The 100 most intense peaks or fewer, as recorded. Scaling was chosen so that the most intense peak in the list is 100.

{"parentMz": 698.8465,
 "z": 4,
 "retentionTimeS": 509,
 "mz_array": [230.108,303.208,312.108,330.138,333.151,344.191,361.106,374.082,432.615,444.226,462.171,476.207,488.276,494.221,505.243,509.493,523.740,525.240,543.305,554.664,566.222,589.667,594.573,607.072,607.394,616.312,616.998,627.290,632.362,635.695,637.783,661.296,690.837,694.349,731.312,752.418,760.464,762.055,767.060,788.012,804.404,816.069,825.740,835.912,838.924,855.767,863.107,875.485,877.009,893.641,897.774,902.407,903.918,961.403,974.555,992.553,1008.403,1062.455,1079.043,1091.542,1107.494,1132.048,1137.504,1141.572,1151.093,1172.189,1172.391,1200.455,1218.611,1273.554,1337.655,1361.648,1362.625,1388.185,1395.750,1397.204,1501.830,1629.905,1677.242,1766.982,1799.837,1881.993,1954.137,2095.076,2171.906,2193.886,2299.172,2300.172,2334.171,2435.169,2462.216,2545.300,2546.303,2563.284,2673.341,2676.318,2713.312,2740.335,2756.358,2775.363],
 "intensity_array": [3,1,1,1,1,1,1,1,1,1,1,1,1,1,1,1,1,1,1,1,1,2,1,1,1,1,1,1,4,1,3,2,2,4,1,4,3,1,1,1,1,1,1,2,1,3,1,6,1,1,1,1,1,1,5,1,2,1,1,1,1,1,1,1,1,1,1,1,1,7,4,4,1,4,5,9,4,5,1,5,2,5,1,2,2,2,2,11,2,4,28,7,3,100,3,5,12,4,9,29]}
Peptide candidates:
#1 TQTYTCNVDHKPSNTKVDKTVERK (prob. 0.99)
Formula: C117H194N36O41S
Monoisotopic mass: 2791.3923 Da
Error: -12.7 ppm
Intensity explained: 58%
Bond coverage: 14 of 23
Source protein: Immunoglobulin heavy constant gamma 2 (IGHG2, P01859)
Taxon: Homo sapiens
Peaks accounted for: 2563.284 = y22, 2462.216 = y21, 1273.554 = b11-18, 2545.300 = y22-18, 875.485 = y7, 1881.993 = y16, 1766.982 = y15, 1629.905 = y14, 974.555 = y8, 1337.655 = y23-17^2, 694.349 = precursor-18^4, 1501.830 = y13, 632.362 = y5, 760.464 = y6, 637.783 = b11-17^2, 2546.303 = y22-18 iso1, 230.108 = b2, 2673.341 = y23-18, 2095.076 = y18, 589.667 = y15^3, 2299.172 = y20, 1008.403 = b9-18, 476.207 = b4-18, 494.221 = b4, 616.312 = y21^4, 303.208 = y2, 767.060 = y20^3, 897.774 = y23^3, 1141.572 = y20-17^2, 344.191 = internal NTK, 543.305 = y9-17^2

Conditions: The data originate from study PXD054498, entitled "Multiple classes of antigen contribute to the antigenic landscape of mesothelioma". The material is from Homo sapiens. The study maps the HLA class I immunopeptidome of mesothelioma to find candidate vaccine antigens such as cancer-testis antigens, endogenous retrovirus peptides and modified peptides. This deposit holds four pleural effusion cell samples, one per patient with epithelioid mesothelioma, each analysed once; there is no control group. Recorded for this sample: material: pleural effusion cells; clinical group: epithelioid malignant pleural mesothelioma; extract: HLA class I peptides (W6/32 immunoprecipitation). No digest: the peptides were measured without adding a protease. For these measurements the instrument was Bruker Daltonics timsTOF series.